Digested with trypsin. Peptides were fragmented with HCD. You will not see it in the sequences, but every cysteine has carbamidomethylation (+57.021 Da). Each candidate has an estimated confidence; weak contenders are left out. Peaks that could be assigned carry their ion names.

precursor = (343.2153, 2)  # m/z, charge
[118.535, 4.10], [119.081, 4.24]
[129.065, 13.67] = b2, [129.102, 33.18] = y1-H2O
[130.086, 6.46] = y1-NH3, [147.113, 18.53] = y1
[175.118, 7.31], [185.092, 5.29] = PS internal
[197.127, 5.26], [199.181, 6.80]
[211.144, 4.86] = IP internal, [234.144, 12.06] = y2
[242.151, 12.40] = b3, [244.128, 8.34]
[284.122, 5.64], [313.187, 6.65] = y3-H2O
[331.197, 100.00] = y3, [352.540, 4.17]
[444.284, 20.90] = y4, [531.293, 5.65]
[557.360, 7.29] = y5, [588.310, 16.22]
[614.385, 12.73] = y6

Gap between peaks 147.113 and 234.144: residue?
Observed difference: 87.031. Matching residue: serine (S). Residue mass: 87.032.

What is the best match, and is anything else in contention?
1) AGLIPSK (secure)

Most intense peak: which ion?
It is y3 at m/z 331.197: the last 3 residues (PSK), charge 1+.

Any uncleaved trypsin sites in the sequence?
None were missed.

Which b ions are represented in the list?
b2 and b3.